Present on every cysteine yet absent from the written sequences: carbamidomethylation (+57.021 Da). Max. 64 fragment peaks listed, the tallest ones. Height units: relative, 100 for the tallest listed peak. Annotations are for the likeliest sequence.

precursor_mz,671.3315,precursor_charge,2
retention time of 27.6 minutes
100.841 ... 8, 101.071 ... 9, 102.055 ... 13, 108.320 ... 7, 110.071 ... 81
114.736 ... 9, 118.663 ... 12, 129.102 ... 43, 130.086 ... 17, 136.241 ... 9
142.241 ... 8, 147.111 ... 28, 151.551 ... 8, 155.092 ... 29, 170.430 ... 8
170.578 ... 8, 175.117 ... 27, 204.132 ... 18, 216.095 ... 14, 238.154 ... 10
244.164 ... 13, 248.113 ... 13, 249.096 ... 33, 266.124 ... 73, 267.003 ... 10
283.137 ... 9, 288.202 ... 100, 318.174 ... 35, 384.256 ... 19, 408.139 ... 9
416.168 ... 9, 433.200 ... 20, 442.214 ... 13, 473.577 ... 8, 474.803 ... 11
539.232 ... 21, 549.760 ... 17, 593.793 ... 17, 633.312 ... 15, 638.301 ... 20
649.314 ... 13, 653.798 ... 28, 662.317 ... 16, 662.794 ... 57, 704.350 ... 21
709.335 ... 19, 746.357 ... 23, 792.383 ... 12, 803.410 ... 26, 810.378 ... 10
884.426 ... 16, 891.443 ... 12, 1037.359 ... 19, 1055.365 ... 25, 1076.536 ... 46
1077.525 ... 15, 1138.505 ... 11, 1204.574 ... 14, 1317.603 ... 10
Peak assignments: 110.071 = immonium H, 266.124 = b(2), 1076.536 = y(10), 129.102 = y(1)-H2O, 318.174 = y(3), 249.096 = b(2)-NH3, 147.111 = y(1), 803.410 = y(8), 704.350 = y(7), 539.232 = b(4), 433.200 = y(4), 638.301 = b(5), 709.335 = b(6), 204.132 = y(2), 130.086 = y(1)-NH3, 593.793 = y(11)-H2O++, 662.317 = precursor-H2O++, 633.312 = y(6), 1204.574 = y(11), 248.113 = b(2)-H2O, 792.383 = b(7)-H2O, 891.443 = b(8)-H2O, 1138.505 = b(10), 810.378 = b(7), 408.139 = b(3)-H2O, 101.071 = immonium Q, 416.168 = y(4)-NH3
Candidate: HQCIVATVDNGK
ID confidence: 0.99
Chemical formula: C55H92N18O19S
Calculated mass: 1340.6507 Da
Intensity explained: 53%
Backbone bonds with an ion: 10 of 11
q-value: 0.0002
Residues the ladder does not order: C3-I4

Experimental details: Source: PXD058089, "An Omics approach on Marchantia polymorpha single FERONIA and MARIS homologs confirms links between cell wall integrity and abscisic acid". Sample from Marchantia polymorpha. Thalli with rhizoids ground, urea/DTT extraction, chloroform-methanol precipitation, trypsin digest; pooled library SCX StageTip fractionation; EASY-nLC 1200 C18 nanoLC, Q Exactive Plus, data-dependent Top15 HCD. Conditions of this sample: run type: fraction series; material: thallus with rhizoids; pooled conditions: Tak-1, Tak-2, Mpfer-1, Mpmri-1; extract: strong cation exchange fractionation; fraction: SCX fraction 5. enzyme=trypsin. Fragmentation: HCD; instrument: Q Exactive Plus.